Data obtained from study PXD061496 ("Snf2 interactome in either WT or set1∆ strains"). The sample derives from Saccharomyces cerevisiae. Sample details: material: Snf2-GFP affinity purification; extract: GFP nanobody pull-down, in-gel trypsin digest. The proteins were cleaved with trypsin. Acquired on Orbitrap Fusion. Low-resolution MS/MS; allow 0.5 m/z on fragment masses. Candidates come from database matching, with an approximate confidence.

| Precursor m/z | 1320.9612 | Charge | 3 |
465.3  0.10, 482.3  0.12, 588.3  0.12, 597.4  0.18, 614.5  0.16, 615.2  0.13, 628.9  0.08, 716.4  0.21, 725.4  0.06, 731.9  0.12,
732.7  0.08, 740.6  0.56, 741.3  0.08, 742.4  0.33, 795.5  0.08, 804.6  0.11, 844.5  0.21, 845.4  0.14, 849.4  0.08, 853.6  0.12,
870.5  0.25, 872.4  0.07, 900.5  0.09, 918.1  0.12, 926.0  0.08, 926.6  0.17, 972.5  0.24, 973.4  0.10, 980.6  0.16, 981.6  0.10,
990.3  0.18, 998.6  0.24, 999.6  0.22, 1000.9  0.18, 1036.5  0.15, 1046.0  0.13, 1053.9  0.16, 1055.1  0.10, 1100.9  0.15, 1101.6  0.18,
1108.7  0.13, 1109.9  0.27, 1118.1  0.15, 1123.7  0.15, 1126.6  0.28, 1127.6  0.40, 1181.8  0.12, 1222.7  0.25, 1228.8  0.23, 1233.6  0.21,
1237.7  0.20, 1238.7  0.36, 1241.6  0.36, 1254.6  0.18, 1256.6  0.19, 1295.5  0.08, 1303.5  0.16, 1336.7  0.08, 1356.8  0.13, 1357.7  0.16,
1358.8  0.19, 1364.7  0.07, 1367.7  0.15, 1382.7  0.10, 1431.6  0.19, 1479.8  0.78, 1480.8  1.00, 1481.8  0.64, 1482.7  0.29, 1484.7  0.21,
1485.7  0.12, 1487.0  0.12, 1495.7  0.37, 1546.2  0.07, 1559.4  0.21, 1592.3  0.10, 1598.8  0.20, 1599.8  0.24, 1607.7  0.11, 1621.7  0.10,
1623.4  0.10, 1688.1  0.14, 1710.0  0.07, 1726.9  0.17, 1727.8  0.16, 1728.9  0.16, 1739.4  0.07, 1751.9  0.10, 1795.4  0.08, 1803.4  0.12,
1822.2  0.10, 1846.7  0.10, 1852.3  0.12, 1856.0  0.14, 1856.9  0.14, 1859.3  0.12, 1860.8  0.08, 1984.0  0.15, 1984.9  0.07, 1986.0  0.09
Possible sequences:
- FQALQQQQQQQQNQQQQN[+0.9840]QQPQQQQQQQQNPK 40%
- FQALQQQQQQQQNQQQQNQ[+0.9840]QPQQQQQQQQNPK 20%
- FQALQQQQQQQQNQQ[+0.9840]QQNQQPQQQQQQQQNPK 5%
- FQALQQQQQQQQN[+0.9840]QQQQNQQPQQQQQQQQNPK 5%
- none of these 30%
The site of the modification is ambiguous.
Measured neutral mass: 3959.862 Da
Explained peaks, taking the likeliest candidate:
* 614.5 = y5
* 742.4 = y6
* 870.5 = y7
* 998.6 = y8
* 1126.6 = y9
* 1254.6 = y10
* 1382.7 = y11
* 1479.8 = y12
* 740.6 = y12(2+)
* 1607.7 = y13
* 804.6 = y13(2+)
* 926.0 = y15(2+)
* 990.3 = y16(2+)
* 1118.1 = y18(2+)
* 1303.5 = y21(2+)
* 1431.6 = y23(2+)
* 1495.7 = y24(2+)
* 1559.4 = y25(2+)
* 1623.4 = y26(2+)
* 588.3 = b5
* 716.4 = b6
* 844.5 = b7
* 972.5 = b8
* 1228.8 = b10
* 1356.8 = b11
* 1484.7 = b12
* 1598.8 = b13
* 1726.9 = b14
* 1241.6 = b20(2+)
* 1546.2 = b25(2+)
* 597.4 = y5-NH3
* 725.4 = y6-NH3
* 980.6 = y8-H2O
* 1108.7 = y9-H2O
* 1237.7 = y10-NH3
* 1364.7 = y11-H2O
* 1710.0 = b14-NH3
* 845.4 = b7 iso1
* 973.4 = b8 iso1
* 981.6 = y8-H2O iso1
* 1485.7 = b12 iso1
* 1599.8 = b13 iso1
* 1727.8 = b14 iso1